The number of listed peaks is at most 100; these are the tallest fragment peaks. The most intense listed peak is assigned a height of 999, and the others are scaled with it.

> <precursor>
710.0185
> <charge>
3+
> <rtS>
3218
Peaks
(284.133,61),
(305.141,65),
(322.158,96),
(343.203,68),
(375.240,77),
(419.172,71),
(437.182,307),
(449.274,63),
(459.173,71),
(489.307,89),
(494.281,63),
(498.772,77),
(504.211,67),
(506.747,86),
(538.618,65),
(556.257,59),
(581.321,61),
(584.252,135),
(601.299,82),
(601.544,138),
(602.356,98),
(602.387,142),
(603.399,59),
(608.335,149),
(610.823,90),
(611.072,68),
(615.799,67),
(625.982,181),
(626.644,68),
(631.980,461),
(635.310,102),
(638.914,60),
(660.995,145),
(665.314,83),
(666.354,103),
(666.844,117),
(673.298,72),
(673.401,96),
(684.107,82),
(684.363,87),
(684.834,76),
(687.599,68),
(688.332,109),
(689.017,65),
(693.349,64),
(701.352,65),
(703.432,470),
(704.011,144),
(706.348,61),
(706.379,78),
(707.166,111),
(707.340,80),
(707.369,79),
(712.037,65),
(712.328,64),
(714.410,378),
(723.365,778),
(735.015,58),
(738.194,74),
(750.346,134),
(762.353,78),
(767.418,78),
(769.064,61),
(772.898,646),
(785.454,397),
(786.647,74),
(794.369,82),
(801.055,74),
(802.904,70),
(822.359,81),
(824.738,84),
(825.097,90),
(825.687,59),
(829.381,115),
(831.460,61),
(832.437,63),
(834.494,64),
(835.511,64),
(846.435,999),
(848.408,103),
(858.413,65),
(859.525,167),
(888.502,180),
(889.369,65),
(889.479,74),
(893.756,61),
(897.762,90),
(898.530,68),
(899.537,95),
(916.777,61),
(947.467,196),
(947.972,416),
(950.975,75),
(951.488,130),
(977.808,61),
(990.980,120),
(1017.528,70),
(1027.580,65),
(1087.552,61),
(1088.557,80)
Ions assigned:
- b3-H2O, 419.172
- b3, 437.182
- DDVE internal, 459.173
- y9++, 494.281
- a4, 556.257
- b4, 584.252
- y5, 602.356
- y11++, 608.335
- y16+++, 631.980
- y17+++, 660.995
- b5-H2O, 665.314
- y6, 673.401
- precursor-H2O+++, 704.011
- y13++, 723.365
- y14++, 772.898
- y15++, 846.435
- y8, 888.502
- y16++, 947.467
- y16++ iso1, 947.972
- y17++, 990.980
Interpretation: FSW[Oxidation]FVDDVEVNTATTKPR, probability 90%
Mods: oxidation on W3; Chemical formula: C96H142N24O31; Theoretical neutral mass: 2127.0273 Da; Explained intensity: 41%; Bonds covered: 10 of 17; Source protein: Ig-like domain-containing protein (A0A3Q1M3L6); Residues: 181-198

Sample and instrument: Source species: Bos taurus. Recorded for this sample: material: feces; setting: rewilded free-ranging herd, forest and coastal foraging; extract: microbial cell protein, in-gel tryptic digest. The protein sample was treated with trypsin for digestion. Acquired on timsTOF Pro.